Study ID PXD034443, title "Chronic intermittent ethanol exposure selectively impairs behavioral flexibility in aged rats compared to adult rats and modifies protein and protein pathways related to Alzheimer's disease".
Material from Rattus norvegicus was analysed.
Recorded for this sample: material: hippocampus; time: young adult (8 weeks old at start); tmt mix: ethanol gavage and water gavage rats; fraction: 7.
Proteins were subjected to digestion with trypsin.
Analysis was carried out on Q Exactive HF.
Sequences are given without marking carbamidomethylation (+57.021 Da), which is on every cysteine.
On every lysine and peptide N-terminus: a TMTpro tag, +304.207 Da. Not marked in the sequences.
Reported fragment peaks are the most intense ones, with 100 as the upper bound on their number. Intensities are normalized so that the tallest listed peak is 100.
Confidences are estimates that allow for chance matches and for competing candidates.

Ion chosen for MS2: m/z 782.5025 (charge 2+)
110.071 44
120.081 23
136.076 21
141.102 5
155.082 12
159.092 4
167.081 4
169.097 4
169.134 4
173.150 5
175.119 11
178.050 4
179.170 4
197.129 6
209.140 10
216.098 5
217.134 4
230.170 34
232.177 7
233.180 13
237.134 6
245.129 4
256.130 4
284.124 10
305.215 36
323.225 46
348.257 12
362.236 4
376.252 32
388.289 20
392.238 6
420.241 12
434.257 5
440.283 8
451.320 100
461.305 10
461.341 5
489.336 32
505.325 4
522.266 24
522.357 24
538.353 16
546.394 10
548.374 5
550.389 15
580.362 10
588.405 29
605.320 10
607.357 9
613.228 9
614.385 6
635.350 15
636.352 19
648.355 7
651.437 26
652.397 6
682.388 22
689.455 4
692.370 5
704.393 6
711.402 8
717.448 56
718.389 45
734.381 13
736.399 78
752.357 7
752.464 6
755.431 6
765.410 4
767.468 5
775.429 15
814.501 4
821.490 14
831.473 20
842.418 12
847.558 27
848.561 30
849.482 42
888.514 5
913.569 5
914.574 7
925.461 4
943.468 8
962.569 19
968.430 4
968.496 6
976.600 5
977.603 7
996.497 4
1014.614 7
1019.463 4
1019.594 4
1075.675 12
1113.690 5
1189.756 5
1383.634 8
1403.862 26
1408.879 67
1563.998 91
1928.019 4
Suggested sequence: AIVEPVTVK
Probability: 99%
Other contenders: -
Mods: only the fixed ones
Molecular formula: C60[13C]14H128N12[15N]4O19
Precursor error: +0.7 ppm
Matched intensity: 34%
Fragment matches: y1 +K 451.320 | y2 +V 550.389 | y3 +T 651.437 | y5 +PV 847.558 | y6 +E 976.600 | y7 +V 1075.675 | b1 +A 376.252 | b2 +I 489.336 | b3 +V 588.405 | b4 +E 717.448 | b5 +P 814.501 | b6 +V 913.569 | b7 +T 1014.614 | b8 +V 1113.690 | a1 348.257 | a2 461.341 | a4 689.455 | p 1563.998 | intact tag 305.215 | y5 M+1 848.561